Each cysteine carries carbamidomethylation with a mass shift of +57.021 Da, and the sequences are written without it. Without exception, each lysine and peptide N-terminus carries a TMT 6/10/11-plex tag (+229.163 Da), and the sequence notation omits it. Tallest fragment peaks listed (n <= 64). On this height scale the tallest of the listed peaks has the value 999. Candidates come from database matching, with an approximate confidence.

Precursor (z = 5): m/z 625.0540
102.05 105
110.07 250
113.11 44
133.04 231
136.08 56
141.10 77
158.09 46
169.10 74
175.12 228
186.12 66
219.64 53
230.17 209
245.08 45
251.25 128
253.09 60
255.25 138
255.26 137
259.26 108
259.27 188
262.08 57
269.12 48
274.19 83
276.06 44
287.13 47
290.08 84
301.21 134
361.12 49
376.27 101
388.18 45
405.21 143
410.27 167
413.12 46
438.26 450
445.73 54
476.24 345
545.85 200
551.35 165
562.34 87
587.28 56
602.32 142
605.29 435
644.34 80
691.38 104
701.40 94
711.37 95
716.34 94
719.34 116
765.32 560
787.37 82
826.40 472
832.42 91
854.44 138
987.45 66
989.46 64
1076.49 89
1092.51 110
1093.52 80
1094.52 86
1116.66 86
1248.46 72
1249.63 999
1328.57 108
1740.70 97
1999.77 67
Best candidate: AHICDYSHDCHDGSDEDICEATER
Chance of being right: 99%
Mods: only the fixed ones | Cleavages seen: 15 of 23 | Organism: Mytilus galloprovincialis | Precursor neutral mass: 3120.234 Da | Order taken from the database: H8-D9, C10-D12, G13-D15, E16-I18, T22-E23
Assigned peaks:
* 102.05 = immonium E
* 110.07 = immonium H
* 133.04 = immonium C(cam)
* 136.08 = immonium Y
* 158.09 = y1-NH3
* 175.12 = y1
* 219.64 = b2^2+
* 230.17 = whole tag
* 245.08 = internal DE
* 253.09 = internal HD
* 262.08 = internal CE-CO
* 276.06 = internal CD
* 287.13 = y2-NH3
* 290.08 = internal CE
* 301.21 = b1
* 361.12 = internal CEA
* 388.18 = y3-NH3
* 405.21 = y3
* 410.27 = a2
* 413.12 = internal HDC
* 438.26 = b2
* 476.24 = y4
* 551.35 = b3
* 587.28 = y5-H2O
* 605.29 = y5
* 711.37 = b4
* 765.32 = y6
* 826.40 = b5
* 989.46 = b6
* 1076.49 = b7
* 1328.57 = b9
* 1740.70 = b12
* 1999.77 = b15

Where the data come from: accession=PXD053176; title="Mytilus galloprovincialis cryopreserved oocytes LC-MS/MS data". This one is from Mytilus galloprovincialis. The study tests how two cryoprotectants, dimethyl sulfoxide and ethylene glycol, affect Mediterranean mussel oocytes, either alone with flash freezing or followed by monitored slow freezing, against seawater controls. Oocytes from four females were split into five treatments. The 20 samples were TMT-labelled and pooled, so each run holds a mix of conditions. Conditions of this sample: material: oocytes; multiplexed conditions: seawater control, DMSO 1.5 M, ethylene glycol 1.5 M, each cryoprotectant with flash freezing or monitored slow freezing; fraction: 1. Protease used: trypsin. Recorded on LTQ Orbitrap Elite.